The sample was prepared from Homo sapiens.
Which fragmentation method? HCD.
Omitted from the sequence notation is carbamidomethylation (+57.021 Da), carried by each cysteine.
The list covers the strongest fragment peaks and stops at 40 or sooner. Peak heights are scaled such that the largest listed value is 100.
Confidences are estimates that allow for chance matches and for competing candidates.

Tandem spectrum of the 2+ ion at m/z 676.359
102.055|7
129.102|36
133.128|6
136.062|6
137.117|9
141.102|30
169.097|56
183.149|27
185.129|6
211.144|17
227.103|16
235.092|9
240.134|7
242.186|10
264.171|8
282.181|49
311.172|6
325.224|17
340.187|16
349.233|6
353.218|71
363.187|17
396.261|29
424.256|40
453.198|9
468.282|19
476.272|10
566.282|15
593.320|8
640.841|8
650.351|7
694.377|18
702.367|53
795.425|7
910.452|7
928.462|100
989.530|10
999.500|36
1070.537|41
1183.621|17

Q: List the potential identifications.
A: APIAAPEPELKTD [99%]

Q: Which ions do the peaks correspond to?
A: 928.462 (y8), 353.218 (b4), 169.097 (b2), 702.367 (y6), 282.181 (b3), 1070.537 (y10), 424.256 (b5), 999.500 (y9), 141.102 (a2), 396.261 (a5), 183.149 (int. PI-CO), 468.282 (int. PELK), 694.377 (int. PEPELK), 363.187 (y3), 1183.621 (y11), 211.144 (int. PI), 325.224 (a4), 340.187 (int. PEL), 227.103 (int. PE), 566.282 (int. PEPEL), 476.272 (y4), 989.530 (b10), 242.186 (int. LK), 453.198 (int. PEPE), 235.092 (y2), 264.171 (b3-H2O), 640.841 (y12^2+), 910.452 (y8-H2O), 650.351 (b7), 240.134 (int. AAP), 102.055 (imm. E), 185.129 (int. IA)

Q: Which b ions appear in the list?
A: b2, b3, b4, b5, b7 and b10.